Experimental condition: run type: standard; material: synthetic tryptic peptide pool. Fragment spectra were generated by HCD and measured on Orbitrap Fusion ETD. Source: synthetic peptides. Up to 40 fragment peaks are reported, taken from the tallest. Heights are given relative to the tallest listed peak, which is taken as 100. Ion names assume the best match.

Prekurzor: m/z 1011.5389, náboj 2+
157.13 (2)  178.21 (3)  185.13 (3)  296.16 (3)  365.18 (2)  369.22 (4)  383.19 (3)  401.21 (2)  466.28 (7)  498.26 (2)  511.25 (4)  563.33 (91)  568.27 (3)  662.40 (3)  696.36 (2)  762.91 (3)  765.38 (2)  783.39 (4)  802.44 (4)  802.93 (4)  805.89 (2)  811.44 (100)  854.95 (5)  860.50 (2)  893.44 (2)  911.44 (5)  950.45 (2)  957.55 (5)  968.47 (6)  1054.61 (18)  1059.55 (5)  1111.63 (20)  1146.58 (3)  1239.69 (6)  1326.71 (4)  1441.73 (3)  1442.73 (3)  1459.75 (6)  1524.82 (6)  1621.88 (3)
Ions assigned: y3 (369.22), y4 (466.28), y5 (563.33), y6 (662.40), y8 (860.50), y9 (957.55), y10 (1054.61), y11 (1111.63), y12 (1239.69), y13 (1326.71), y15 (1524.82), y15++ (762.91), y16 (1621.88), y16++ (811.44), y17++ (854.95), b2 (185.13), b4 (401.21), b5 (498.26), b7 (696.36), b8 (783.39), b9 (911.44), b10 (968.47), b15 (1459.75), y16-H2O++ (802.44), y16-NH3++ (802.93), b3-H2O (296.16), b4-H2O (383.19), b8-H2O (765.38), b9-H2O (893.44), b10-H2O (950.45), b15-H2O (1441.73), b15-NH3 (1442.73), a2 (157.13), internal PPTSQ (511.25), internal PPTSQG (568.27)
ID: ALESPPTSQGPPPTVPPPPR
Probability correct: 99%
Precursor error: +2.5 ppm
Share of listed intensity explained: 96%
Cleavages seen: 14 of 19
Neutral mass: 2021.063 Da